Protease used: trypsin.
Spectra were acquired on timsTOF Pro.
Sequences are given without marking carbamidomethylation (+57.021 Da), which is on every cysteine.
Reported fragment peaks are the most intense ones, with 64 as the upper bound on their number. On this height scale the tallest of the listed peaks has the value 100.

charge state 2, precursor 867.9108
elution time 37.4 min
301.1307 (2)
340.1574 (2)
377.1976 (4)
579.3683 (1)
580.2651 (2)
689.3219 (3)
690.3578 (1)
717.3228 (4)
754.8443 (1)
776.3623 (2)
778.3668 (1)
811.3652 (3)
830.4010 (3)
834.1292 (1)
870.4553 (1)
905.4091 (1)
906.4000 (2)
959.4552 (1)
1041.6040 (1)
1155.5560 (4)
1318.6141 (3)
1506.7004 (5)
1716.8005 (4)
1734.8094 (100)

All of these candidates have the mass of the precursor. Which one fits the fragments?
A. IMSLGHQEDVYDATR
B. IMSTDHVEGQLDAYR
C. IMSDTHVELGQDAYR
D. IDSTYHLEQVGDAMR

Candidate D: IDSTYHLEQVGDAMR. Matched fragment ions of the b and y series: 1 for A, 1 for B, 1 for C and 11 for D.

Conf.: 99%
Annotated peaks:
mz,ion
1734.8094,precursor
1506.7004,y13
717.3228,b6
1155.5560,y10
377.1976,y3
830.4010,b7
811.3652,y14(2+)
689.3219,a6
1318.6141,y11
580.2651,b5
776.3623,y7
959.4552,b8
905.4091,y8